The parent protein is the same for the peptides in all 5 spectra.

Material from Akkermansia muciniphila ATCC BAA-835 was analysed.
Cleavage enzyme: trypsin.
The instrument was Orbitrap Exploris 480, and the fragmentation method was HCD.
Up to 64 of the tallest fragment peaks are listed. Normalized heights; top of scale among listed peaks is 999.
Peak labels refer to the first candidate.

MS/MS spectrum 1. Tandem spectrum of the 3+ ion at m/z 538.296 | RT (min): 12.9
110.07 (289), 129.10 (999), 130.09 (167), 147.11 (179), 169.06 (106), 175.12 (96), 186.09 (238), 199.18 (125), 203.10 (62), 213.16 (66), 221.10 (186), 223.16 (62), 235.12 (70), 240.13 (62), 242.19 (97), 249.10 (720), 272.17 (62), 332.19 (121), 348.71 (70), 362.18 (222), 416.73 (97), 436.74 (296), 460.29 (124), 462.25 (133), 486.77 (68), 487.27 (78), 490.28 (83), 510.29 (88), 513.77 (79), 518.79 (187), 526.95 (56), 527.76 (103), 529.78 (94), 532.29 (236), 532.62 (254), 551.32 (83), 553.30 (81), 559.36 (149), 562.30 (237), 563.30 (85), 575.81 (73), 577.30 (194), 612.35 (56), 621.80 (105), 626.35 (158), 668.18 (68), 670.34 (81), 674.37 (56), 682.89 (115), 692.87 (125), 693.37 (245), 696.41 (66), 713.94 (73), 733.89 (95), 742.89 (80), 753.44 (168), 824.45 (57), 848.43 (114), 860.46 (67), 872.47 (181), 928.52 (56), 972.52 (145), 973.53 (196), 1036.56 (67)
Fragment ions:
y1 147.11
y3 332.19
y4 460.29
y5 559.36
y6 696.41
y6²⁺ 348.71
y7 753.44
y9 1036.56
y9²⁺ 518.79
y10²⁺ 562.30
y11²⁺ 626.35
y12²⁺ 682.89
b2 249.10
b3 362.18
b4 490.28
b5 577.30
b6 674.37
b9²⁺ 527.76
b13²⁺ 733.89
y1-H2O 129.10
y1-NH3 130.09
y10-H2O²⁺ 553.30
a2 221.10
p-H2O³⁺ 532.29
p-NH3³⁺ 532.62
internal GQ 186.09
internal LK 242.19
imm(H) 110.07
Best hit: (-17.03)-QHLKSPWGHVKGQK
Assignment confidence: confident

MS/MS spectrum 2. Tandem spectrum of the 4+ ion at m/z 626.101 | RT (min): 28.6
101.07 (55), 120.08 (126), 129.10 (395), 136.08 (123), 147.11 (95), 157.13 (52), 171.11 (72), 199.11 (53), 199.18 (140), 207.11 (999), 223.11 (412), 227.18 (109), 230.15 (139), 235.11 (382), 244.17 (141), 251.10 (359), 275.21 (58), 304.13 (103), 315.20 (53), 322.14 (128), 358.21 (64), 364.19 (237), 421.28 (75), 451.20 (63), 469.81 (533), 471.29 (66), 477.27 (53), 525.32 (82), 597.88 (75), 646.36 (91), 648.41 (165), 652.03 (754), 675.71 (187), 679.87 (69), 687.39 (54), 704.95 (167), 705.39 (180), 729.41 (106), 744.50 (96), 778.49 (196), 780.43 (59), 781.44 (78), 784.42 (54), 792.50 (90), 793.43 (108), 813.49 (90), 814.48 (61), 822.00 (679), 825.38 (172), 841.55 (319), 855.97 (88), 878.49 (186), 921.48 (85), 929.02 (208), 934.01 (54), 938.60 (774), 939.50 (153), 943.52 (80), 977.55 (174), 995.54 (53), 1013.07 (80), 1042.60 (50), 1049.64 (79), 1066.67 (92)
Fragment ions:
y1 147.11
y2 244.17
y3 315.20
y8 814.48
y9 943.52
y10 1042.60
y13²⁺ 679.87
y14²⁺ 729.41
y15²⁺ 793.43
y17²⁺ 878.49
y18²⁺ 929.02
y19²⁺ 977.55
y19³⁺ 652.03
y20²⁺ 1013.07
y20³⁺ 675.71
b2 251.10
b3 364.19
b4 477.27
y1-H2O 129.10
a2 223.11
imm(Q) 101.07
imm(Y) 136.08
Best hit: SYILAPTGLQVGMKVESGQKVAPK
Assignment confidence: confident
Probably co-isolated: SFSFITKQPPGSVLLKK [z=3] - b2 235.11, y2 275.21, b3 322.14, y7 744.50, y8 841.55, y9 938.60, y10 1066.67

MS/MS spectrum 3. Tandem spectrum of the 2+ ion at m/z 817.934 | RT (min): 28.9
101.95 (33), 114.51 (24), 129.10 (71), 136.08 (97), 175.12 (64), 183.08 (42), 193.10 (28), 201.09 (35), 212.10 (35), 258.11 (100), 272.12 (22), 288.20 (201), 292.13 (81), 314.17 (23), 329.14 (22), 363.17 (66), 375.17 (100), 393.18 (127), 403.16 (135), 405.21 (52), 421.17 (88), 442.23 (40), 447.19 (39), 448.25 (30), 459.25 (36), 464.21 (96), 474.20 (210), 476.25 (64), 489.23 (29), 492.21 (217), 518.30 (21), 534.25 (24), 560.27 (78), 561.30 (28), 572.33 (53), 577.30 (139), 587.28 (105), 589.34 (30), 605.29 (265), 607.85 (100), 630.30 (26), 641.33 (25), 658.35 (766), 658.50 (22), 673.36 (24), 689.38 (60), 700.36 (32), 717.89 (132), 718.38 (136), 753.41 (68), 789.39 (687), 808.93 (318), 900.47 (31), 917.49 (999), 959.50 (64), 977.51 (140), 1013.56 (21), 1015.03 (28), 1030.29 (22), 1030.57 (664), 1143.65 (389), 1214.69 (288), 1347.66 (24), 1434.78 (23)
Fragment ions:
y1 175.12
y2 288.20
y5 561.30
y6 658.35
y7 789.39
y8 917.49
y8²⁺ 459.25
y9 1030.57
y10 1143.65
y10²⁺ 572.33
y11 1214.69
y11²⁺ 607.85
y12²⁺ 689.38
y13 1434.78
y13²⁺ 717.89
y14²⁺ 753.41
b2 201.09
b3 258.11
b4 421.17
b5 492.21
b6 605.29
b7 718.38
b9 977.51
b13 1347.66
y6-NH3 641.33
y8-NH3 900.47
b2-H2O 183.08
b4-H2O 403.16
b5-H2O 474.20
b6-H2O 587.28
b7-H2O 700.36
b9-H2O 959.50
a4 393.18
a5 464.21
a6 577.30
p-H2O²⁺ 808.93
internal AGY 292.13
internal AGYA 363.17
internal GYAL 405.21
imm(Y) 136.08
Best hit: EAGYALIKMPSGEIR
Assignment confidence: confident

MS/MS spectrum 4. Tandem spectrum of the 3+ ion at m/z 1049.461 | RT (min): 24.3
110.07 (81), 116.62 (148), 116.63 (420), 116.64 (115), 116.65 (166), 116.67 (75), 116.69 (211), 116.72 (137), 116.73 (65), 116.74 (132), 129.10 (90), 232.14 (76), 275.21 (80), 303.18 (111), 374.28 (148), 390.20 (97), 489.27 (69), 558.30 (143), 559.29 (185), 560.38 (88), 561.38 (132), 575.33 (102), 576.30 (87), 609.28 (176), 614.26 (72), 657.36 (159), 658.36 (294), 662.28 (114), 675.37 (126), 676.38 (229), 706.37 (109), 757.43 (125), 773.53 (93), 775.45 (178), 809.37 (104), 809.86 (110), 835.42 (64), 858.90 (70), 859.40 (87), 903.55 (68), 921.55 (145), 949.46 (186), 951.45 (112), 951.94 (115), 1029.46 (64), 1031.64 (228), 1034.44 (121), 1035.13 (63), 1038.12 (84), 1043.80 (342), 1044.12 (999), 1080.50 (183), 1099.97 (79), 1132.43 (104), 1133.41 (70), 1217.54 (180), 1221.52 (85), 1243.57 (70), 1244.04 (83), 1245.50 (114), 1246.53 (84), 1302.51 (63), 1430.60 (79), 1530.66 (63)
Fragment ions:
y2 232.14
y3 303.18
y6 575.33
y7 706.37
y8 835.42
y9 949.46
y10 1080.50
y11 1217.54
y11²⁺ 609.28
y15²⁺ 809.37
y16²⁺ 858.90
y18²⁺ 951.45
b5 662.28
b9 1132.43
b10 1245.50
b11 1302.51
b12 1430.60
y6-NH3 558.30
b10-H2O²⁺ 614.26
p-NH3³⁺ 1043.80
imm(H) 110.07
y16²⁺ isotope 859.40
p-NH3³⁺ isotope 1044.12
Best hit: RFNEDCYCTIGQVGNTQHMNEMSGKAGR
Assignment confidence: confident

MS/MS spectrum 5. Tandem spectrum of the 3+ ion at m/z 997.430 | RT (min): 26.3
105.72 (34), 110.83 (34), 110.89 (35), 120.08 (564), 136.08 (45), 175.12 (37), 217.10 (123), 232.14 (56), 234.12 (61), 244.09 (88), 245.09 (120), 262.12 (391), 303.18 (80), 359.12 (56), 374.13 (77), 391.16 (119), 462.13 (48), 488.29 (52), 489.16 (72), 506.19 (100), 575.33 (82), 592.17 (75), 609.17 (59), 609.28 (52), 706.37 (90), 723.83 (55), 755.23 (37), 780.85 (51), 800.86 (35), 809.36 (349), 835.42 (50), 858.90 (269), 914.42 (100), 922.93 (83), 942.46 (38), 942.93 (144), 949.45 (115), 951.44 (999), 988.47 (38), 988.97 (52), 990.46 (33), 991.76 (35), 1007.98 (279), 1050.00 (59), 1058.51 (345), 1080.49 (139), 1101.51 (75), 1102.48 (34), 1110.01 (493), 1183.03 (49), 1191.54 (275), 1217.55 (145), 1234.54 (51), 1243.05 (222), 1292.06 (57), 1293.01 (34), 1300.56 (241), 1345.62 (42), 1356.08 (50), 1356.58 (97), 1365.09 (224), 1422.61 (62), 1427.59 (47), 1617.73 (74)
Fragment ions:
y1 175.12
y2 232.14
y3 303.18
y5 488.29
y6 575.33
y7 706.37
y8 835.42
y9 949.45
y10 1080.49
y11 1217.55
y11²⁺ 609.28
y12 1345.62
y13²⁺ 723.83
y14²⁺ 780.85
y15 1617.73
y15²⁺ 809.36
y16²⁺ 858.90
y17²⁺ 922.93
y18²⁺ 951.44
y19²⁺ 1007.98
y20²⁺ 1058.51
y21²⁺ 1110.01
y22²⁺ 1191.54
y23²⁺ 1243.05
y24²⁺ 1300.56
y25²⁺ 1365.09
b2 262.12
b3 391.16
b4 506.19
y17-NH3²⁺ 914.42
y18-NH3²⁺ 942.93
y20-NH3²⁺ 1050.00
y21-NH3²⁺ 1101.51
y22-NH3²⁺ 1183.03
y23-NH3²⁺ 1234.54
y25-H2O²⁺ 1356.08
y25-NH3²⁺ 1356.58
b2-NH3 245.09
b3-NH3 374.13
b4-NH3 489.16
b5-NH3 592.17
b6-NH3 755.23
a2 234.12
internal NE 244.09
internal NED 359.12
internal NEDC 462.13
imm(F) 120.08
imm(Y) 136.08
Best hit: FNEDCYCTIGQVGNTQHMNEMSGKAGR
Assignment confidence: confident

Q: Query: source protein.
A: Large ribosomal subunit protein uL2 (rplB, B2UMT7).

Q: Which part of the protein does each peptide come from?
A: SYILAPTGLQVGMKVESGQKVAPK (102-125), EAGYALIKMPSGEIR (168-182), RFNEDCYCTIGQVGNTQHMNEMSGKAGR (183-210), FNEDCYCTIGQVGNTQHMNEMSGKAGR (184-210), QHLKSPWGHVKGQK (246-259).

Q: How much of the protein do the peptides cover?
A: The peptides include 81 of the 278 residues of the protein (29%).